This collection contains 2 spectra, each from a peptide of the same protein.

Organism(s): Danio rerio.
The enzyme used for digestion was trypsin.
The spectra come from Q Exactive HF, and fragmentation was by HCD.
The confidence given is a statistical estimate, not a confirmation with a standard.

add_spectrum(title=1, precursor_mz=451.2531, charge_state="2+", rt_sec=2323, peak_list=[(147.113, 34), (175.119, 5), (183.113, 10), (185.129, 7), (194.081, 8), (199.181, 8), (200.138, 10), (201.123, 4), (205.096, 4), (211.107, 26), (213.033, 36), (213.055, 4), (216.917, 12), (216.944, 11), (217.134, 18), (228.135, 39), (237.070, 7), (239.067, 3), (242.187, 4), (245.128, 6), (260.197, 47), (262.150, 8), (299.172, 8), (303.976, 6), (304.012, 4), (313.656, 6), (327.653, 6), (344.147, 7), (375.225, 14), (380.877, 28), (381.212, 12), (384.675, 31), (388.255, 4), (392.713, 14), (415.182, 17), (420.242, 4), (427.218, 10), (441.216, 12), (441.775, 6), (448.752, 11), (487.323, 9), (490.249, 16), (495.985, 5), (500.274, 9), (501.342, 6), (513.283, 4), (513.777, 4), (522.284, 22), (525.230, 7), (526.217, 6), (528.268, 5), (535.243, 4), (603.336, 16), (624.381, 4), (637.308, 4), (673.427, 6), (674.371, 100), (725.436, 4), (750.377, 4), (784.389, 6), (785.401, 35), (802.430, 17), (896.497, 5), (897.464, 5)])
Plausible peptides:
1. VQALDDLK 99%
Marked peaks: y1 = 147.11, int AL = 185.13, a2 = 200.14, b2-NH3 = 211.11, b2 = 228.14, y2-H2O = 242.19, y2 = 260.20, b3 = 299.17, int LDD = 344.15, y3 = 375.23, y7-H2O++ = 392.71, int ALDD = 415.18, y4 = 490.25, y5 = 603.34, y6 = 674.37, y7-NH3 = 785.40, y7 = 802.43

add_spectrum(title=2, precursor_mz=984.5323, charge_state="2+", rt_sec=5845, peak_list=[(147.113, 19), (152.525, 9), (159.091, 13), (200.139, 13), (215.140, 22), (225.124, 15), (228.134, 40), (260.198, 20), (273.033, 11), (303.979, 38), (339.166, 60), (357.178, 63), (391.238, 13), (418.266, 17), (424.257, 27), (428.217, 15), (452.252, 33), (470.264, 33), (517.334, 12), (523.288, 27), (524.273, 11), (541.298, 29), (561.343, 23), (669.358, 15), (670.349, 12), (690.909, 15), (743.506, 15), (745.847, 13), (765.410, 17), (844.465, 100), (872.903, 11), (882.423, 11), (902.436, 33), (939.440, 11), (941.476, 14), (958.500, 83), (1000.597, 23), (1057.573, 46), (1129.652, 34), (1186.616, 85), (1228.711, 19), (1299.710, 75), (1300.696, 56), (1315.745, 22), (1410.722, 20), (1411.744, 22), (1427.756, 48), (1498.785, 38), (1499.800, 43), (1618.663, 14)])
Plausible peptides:
1. ELNLAQLEVNPGEGIMLK 99%
Marked peaks: y1 = 147.11, int LN-CO = 200.14, a2 = 215.14, b2-H2O = 225.12, int LN = 228.13, y2 = 260.20, b3-H2O = 339.17, b3 = 357.18, y3 = 391.24, b4-H2O = 452.25, b4 = 470.26, b5-H2O = 523.29, b5-NH3 = 524.27, b5 = 541.30, y5 = 561.34, b6 = 669.36, b7-NH3 = 765.41, y8 = 844.47, y9-NH3 = 941.48, y9 = 958.50, y10 = 1057.57, y11 = 1186.62, y12 = 1299.71, y13-NH3 = 1410.72, y13 = 1427.76, y14 = 1498.79, y14 13C = 1499.80

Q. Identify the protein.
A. Solute carrier family 3 member 2b isoform X1 (slc3a2b, A0ACD6B586).

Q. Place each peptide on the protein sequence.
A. VQALDDLK (141-148), ELNLAQLEVNPGEGIMLK (482-499).

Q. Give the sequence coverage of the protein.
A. 26 of 504 residues covered (5%).